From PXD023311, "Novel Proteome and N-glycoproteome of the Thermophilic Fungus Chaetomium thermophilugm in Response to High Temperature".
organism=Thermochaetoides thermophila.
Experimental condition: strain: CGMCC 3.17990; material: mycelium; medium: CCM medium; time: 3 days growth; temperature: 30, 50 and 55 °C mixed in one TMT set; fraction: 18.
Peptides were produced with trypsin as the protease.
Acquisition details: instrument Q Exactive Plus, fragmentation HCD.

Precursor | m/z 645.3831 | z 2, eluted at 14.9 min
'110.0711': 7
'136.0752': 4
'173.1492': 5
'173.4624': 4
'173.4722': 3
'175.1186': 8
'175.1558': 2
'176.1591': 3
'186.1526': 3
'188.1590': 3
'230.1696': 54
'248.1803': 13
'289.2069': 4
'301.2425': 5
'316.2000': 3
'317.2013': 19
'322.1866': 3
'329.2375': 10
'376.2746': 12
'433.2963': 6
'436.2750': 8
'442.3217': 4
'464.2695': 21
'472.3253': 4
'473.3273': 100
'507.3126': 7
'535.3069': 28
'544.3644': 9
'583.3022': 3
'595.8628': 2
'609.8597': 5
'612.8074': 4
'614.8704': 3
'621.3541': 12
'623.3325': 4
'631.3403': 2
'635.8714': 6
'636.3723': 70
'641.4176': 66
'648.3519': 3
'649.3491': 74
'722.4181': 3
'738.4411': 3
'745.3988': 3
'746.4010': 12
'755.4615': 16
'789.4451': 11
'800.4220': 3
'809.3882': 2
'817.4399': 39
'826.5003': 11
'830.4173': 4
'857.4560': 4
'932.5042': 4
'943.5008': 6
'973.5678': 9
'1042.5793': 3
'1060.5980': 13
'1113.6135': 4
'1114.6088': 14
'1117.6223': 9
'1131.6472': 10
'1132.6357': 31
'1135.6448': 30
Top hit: (tmt)-SFANPAPK(tmt)
Assignment confidence: high
Mods: a TMT 6/10/11-plex tag on the N-terminus and a TMT 6/10/11-plex tag on K8; Intensity explained: 69%; Bond coverage: 7 of 7; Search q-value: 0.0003; Measured neutral mass: 1288.752 Da
Annotation:
| m/z | ion |
|---|---|
| 230.1696 | intact tag |
| 289.2069 | a1 |
| 317.2013 | b1 |
| 376.2746 | y1 |
| 436.2750 | a2 |
| 464.2695 | b2 |
| 473.3273 | y2 |
| 507.3126 | a3 |
| 535.3069 | b3 |
| 544.3644 | y3 |
| 621.3541 | a4 |
| 631.3403 | b4-H2O |
| 636.3723 | precursor-H2O++ |
| 641.4176 | y4 |
| 649.3491 | b4 |
| 746.4010 | b5 |
| 755.4615 | y5 |
| 789.4451 | a6 |
| 817.4399 | b6 |
| 826.5003 | y6 |
| 973.5678 | y7 |